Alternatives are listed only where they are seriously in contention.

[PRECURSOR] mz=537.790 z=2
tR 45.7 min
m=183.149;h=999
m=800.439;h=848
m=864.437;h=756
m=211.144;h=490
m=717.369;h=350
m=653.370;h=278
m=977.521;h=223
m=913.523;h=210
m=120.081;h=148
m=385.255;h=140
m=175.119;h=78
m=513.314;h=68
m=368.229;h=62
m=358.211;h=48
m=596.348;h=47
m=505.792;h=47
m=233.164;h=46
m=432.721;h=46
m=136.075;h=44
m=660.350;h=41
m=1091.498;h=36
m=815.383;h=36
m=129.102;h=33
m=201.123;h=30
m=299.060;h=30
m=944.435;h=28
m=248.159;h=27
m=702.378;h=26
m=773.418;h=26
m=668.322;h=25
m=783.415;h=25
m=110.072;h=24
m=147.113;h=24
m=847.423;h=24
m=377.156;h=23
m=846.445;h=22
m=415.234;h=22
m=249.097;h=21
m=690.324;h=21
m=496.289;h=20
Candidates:
* PLFGM(+15.99)QPIR, probability 0.99
PTMs: oxidation on M5; Intensity explained: 90%; Cleavages seen: 7 of 8; Source protein: Asparagine synthetase [glutamine-hydrolyzing] (ASNS, P08243); Residues: 55-63; Organism: Homo sapiens; Residues the ladder does not order: P7-I8
Assigned peaks: 175.12 (y1 +R), 385.26 (y3 +PI), 513.31 (y4 +Q), 660.35 (y5 +M(+15.99)), 717.37 (y6 +G), 864.44 (y7 +F), 432.72 (y7++), 977.52 (y8 +L), 211.14 (b2 +PL), 358.21 (b3 +F), 415.23 (b4 +G), 690.32 (b6 +M(+15.99)Q), 368.23 (y3-NH3), 496.29 (y4-NH3), 596.35 (y5-CH4SO), 653.37 (y6-CH4SO), 800.44 (y7-CH4SO), 913.52 (y8-CH4SO), 183.15 (a2), 505.79 (precursor-CH4SO++), 120.08 (immonium F)

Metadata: Organism: Homo sapiens. Fragmentation was done with HCD.